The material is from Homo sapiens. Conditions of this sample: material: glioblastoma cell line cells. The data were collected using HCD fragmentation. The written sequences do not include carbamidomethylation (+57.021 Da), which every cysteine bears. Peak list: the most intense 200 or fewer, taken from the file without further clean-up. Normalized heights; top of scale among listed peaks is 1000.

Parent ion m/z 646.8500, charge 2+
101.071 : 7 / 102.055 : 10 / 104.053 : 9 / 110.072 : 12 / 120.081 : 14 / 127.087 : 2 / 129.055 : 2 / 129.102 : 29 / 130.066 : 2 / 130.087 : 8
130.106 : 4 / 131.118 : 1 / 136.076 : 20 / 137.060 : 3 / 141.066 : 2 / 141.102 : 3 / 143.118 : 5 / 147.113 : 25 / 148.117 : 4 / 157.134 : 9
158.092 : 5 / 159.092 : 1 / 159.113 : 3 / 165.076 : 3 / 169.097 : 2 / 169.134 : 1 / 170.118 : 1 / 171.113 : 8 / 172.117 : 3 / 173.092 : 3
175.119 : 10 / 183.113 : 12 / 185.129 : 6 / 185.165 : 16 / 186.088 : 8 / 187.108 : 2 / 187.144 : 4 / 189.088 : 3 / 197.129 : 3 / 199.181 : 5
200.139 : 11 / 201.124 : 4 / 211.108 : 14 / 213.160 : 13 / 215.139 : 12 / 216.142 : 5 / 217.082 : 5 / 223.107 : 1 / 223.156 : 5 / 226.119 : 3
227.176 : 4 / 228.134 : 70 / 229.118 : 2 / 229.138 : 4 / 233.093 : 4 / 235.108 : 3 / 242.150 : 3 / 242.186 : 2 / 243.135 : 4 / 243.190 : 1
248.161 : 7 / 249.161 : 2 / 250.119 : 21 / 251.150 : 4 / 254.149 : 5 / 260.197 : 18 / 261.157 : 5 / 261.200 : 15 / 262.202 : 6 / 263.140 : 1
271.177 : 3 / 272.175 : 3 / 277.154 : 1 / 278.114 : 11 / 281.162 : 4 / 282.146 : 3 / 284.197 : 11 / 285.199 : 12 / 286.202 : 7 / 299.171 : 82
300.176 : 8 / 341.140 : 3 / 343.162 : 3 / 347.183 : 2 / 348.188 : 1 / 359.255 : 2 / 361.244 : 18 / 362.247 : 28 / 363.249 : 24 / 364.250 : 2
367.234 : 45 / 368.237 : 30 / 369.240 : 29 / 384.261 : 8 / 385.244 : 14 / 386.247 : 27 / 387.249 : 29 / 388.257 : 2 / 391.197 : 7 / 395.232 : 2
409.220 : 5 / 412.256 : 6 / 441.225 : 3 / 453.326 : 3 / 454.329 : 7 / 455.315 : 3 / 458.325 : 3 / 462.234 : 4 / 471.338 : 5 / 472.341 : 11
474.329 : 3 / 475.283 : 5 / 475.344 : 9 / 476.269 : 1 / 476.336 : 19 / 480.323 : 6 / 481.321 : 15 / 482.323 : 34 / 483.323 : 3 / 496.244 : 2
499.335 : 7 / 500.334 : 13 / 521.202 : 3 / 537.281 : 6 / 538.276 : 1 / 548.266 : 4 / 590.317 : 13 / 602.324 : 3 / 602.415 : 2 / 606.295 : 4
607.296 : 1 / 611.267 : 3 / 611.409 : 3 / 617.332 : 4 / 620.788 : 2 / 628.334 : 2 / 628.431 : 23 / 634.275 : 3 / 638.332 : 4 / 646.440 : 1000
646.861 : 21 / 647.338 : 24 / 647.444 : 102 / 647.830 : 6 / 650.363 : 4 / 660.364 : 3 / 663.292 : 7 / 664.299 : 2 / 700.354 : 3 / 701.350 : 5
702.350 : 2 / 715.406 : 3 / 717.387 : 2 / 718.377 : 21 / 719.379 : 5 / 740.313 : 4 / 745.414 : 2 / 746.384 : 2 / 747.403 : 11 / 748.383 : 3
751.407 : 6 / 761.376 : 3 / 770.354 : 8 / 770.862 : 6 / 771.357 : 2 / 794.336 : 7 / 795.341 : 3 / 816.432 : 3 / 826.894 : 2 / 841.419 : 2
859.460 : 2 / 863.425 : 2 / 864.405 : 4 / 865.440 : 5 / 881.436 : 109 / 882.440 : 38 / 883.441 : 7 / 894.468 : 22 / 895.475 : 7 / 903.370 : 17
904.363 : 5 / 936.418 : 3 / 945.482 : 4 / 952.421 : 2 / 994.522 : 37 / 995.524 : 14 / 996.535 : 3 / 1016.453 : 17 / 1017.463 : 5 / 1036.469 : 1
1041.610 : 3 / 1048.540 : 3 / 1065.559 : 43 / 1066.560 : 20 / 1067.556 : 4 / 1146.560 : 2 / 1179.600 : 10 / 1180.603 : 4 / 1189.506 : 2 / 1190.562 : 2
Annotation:
ion	m/z
y1	147.113
y2	248.161
y3	361.244
y4	475.283
y5	590.317
y6	718.377
y7	881.436
y7(2+)	441.225
y8	994.522
y9	1065.559
y10	1179.600
b2	228.134
b3	299.171
b4	412.256
y1-H2O	129.102
y1-NH3	130.087
y6-NH3	701.350
y7-H2O	863.425
y7-NH3	864.405
y9-NH3	1048.540
b2-NH3	211.108
b3-H2O	281.162
b3-NH3	282.146
b4-NH3	395.232
a2	200.139
a3	271.177
a4	384.261
p-NH3(2+)	638.332
AI-CO internal	157.134
NA-CO internal	158.092
AI internal	185.129
NA internal	186.088
LT-CO internal	187.144
LT-H2O internal	197.129
LT internal	215.139
IY-CO internal	249.161
IY internal	277.154
N(deam)NL internal	343.162
NAIY internal	462.234
YQN(deam)N internal	521.202
immonium Q	101.071
immonium Y	136.076
y1-H2O 13C	130.106
y1 13C	148.117
LT internal 13C	216.142
b2 13C	229.138
b3 13C	300.176
y6-NH3 13C	702.350
y6 13C	719.379
y7 13C	882.440
y7 13C2	883.441
y8 13C	995.524
y8 13C2	996.535
y9 13C	1066.560
y9 13C2	1067.556
y10 13C	1180.603
Call: LNAIYQN(deam)NLTK
Est. probability: 0.80
Could also be: LNAIYQNN(deam)LTK - 0.20
Positional isomers that this scan does not fully resolve.
From protein: Glutathione reductase, mitochondrial (GSR, P00390)
Protein positions: 154-164
Organism: Homo sapiens
Neutral mass: 1291.685 Da